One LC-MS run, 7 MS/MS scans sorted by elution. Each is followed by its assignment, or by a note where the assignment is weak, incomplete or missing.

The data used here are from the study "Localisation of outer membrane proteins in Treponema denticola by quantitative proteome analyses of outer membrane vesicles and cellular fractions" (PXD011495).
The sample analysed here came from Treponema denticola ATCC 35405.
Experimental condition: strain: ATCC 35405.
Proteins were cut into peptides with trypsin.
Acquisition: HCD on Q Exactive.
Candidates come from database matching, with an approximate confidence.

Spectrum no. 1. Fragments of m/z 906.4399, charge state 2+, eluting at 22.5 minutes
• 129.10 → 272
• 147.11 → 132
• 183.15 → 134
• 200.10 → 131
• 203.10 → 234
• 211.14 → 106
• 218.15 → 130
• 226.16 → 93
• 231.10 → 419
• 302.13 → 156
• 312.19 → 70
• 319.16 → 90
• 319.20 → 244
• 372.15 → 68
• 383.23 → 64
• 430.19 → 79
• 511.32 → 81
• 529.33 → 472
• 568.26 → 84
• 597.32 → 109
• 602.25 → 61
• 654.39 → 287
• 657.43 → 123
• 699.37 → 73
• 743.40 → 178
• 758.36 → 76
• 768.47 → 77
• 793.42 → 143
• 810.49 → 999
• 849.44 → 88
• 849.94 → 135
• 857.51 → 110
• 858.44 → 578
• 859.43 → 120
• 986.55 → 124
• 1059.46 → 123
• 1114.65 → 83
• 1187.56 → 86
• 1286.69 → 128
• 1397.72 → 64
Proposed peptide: none found

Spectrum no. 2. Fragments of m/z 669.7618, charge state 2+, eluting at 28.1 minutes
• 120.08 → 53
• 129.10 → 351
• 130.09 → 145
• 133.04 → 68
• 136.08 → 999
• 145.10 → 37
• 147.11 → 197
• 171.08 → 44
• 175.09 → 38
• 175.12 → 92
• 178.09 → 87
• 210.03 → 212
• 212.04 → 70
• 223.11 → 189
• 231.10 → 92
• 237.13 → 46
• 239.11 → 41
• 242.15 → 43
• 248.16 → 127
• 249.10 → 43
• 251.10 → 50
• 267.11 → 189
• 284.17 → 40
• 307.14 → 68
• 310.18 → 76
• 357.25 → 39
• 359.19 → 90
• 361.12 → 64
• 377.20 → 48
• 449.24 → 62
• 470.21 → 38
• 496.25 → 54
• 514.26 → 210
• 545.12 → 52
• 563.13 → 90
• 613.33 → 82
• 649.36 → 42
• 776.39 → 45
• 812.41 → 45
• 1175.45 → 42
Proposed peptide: no peptide assigned

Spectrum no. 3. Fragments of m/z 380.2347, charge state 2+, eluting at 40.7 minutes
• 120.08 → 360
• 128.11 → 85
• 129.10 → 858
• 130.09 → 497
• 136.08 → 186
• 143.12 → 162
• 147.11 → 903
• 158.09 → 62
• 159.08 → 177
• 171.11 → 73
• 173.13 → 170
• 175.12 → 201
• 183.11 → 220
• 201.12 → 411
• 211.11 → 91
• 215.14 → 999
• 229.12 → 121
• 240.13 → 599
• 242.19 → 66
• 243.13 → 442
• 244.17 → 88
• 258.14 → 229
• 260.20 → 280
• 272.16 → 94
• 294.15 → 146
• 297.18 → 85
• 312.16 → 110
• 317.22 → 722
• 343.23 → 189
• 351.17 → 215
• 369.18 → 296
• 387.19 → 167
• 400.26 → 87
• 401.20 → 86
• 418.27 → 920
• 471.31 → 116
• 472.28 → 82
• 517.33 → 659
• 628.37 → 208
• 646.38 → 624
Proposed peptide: IEVTGLK - very high
PTMs: none | Precursor error: +1.4 ppm | Bond coverage: 6 of 6
Assigned peaks: [(129.10, "y1-18"), (130.09, "y1-17"), (143.12, "int(GL-28)"), (147.11, "y1"), (159.08, "int(TG)"), (171.11, "int(GL)"), (201.12, "y4-17^2"), (211.11, "int(EV-18)"), (215.14, "a2"), (229.12, "int(EV)"), (240.13, "int(VTG-18)"), (242.19, "y2-18"), (243.13, "b2"), (258.14, "int(VTG)"), (260.20, "y2"), (272.16, "int(TGL)"), (317.22, "y3"), (387.19, "int(EVTG)"), (400.26, "y4-18"), (418.27, "y4"), (517.33, "y5"), (628.37, "y6-18"), (646.38, "y6")]

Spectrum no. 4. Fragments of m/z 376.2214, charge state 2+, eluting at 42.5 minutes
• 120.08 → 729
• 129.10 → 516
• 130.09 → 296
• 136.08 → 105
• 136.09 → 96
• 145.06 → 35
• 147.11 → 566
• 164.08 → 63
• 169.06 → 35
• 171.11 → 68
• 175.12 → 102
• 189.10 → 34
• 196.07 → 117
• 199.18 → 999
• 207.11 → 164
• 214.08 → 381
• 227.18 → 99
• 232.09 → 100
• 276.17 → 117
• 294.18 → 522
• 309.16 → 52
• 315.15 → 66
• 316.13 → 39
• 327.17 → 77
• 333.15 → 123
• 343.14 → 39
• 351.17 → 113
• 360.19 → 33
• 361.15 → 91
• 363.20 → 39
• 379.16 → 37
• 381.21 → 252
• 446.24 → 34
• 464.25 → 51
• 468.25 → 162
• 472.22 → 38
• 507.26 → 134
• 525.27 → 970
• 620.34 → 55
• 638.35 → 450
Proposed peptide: LLGSSFK - very high
PTMs: none | Precursor error: +0.9 ppm | Bond coverage: 6 of 6 | Protein match: Phenylalanine--tRNA ligase beta subunit (pheT, Q73LD8) | Taxon: Treponema denticola
Assigned peaks: [(120.08, "immonium F"), (129.10, "y1-18"), (130.09, "y1-17"), (145.06, "int(GS)"), (147.11, "y1"), (171.11, "int(LG)"), (199.18, "a2"), (214.08, "int(GSS-18)"), (227.18, "b2"), (232.09, "int(GSS)"), (276.17, "y2-18"), (294.18, "y2"), (363.20, "y3-18"), (379.16, "int(GSSF)"), (381.21, "y3"), (468.25, "y4"), (507.26, "y5-18"), (525.27, "y5"), (620.34, "y6-18"), (638.35, "y6")]

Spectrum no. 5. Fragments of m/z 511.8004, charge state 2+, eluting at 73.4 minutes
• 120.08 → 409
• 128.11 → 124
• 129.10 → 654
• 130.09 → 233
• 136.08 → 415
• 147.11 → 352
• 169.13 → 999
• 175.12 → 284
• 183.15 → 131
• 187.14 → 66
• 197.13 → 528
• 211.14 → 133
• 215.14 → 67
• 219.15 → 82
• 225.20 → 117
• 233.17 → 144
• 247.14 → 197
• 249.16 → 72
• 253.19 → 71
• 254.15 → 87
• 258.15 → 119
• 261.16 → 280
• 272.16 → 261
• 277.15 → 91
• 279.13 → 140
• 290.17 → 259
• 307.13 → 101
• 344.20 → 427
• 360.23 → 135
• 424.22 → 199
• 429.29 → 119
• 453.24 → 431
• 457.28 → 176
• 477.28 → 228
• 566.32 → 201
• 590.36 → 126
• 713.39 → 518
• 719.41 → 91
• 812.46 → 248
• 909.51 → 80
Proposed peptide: no peptide assigned

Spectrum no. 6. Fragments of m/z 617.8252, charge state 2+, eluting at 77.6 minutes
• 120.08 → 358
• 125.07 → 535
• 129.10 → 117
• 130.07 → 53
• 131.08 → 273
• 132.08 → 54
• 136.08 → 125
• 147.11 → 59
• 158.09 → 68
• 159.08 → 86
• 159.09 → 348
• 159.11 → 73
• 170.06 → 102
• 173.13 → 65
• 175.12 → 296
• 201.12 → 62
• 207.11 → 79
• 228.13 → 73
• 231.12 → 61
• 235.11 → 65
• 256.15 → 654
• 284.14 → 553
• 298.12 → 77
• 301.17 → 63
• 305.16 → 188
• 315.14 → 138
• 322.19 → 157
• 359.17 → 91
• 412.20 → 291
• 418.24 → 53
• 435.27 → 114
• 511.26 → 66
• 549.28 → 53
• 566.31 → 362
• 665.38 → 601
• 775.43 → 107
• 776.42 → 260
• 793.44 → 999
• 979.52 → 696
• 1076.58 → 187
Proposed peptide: unassigned

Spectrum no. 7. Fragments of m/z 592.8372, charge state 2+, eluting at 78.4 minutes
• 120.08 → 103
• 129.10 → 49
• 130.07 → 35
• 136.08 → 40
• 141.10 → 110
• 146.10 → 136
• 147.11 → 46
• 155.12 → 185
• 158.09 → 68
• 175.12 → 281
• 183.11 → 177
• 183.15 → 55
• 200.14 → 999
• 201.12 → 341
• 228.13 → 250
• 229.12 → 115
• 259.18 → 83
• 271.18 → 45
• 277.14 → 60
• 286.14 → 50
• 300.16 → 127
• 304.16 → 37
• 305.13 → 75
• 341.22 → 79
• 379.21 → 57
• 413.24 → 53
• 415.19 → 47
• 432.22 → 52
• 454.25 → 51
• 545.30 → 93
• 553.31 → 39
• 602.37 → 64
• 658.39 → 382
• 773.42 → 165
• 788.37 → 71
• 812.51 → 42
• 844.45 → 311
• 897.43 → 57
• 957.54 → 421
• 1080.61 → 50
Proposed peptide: NILADLLQER - very high
PTMs: none | Precursor error: +3.2 ppm | Bond coverage: 8 of 9 | Protein match: Lipoprotein (TDE_2076, Q73KZ1) | Taxon: Treponema denticola
Assigned peaks: [(158.09, "y1-17"), (175.12, "y1"), (200.14, "a2"), (201.12, "int(DL-28)"), (228.13, "b2"), (229.12, "int(DL)"), (300.16, "int(LAD)"), (304.16, "y2"), (341.22, "b3"), (413.24, "int(ILAD)"), (415.19, "y3-17"), (432.22, "y3"), (545.30, "y4"), (658.39, "y5"), (773.42, "y6"), (844.45, "y7"), (957.54, "y8")]